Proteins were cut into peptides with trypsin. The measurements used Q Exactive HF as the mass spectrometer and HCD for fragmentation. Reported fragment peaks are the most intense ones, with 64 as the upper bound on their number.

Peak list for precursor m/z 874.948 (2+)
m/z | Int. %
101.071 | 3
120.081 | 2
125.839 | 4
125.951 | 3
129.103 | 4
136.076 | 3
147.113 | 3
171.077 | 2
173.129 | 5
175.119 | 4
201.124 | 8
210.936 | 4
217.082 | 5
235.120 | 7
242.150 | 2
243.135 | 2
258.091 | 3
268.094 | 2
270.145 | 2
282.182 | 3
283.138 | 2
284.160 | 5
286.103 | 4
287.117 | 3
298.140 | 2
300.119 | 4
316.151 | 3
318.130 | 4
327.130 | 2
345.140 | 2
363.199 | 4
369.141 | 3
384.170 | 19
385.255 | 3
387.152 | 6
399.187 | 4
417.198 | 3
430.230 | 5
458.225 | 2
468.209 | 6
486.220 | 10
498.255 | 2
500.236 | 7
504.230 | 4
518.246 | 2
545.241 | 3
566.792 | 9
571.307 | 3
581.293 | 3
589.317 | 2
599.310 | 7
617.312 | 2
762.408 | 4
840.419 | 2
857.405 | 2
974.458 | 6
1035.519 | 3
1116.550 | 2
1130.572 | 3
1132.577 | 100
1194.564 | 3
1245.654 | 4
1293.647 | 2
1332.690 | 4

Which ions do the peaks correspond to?
* 175.119 = y1 +R
* 363.199 = y3 +ST
* 762.408 = y7
* 1035.519 = y9 +C[+57.0215]I
* 1132.577 = y10 +P
* 566.792 = y10^2+
* 1245.654 = y11 +I
* 1332.690 = y12 +S
* 201.124 = b2 +VT
* 316.151 = b3 +D
* 417.198 = b4 +T
* 504.230 = b5 +S
* 617.312 = b6 +I
* 298.140 = b3-18
* 399.187 = b4-18
* 486.220 = b5-18
* 599.310 = b6-18
* 173.129 = a2
* 589.317 = a6
* 217.082 = int TD
* 258.091 = int PC[+57.0215]
* 300.119 = int TDT-18
* 318.130 = int TDT
* 101.071 = imm(Q)

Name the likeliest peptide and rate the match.
VTDTSIPC[+57.0215]ITQAVSTR
Certainty: 0.99
Not ruled out: none

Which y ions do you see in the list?
y1, y3, y7, y9, y10, y11 and y12.

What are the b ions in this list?
b2, b3, b4, b5 and b6.

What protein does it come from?
Plexin-A4-like (LOC116299887, A0A6P8IDP2, Actinia tenebrosa), residues 976 to 991.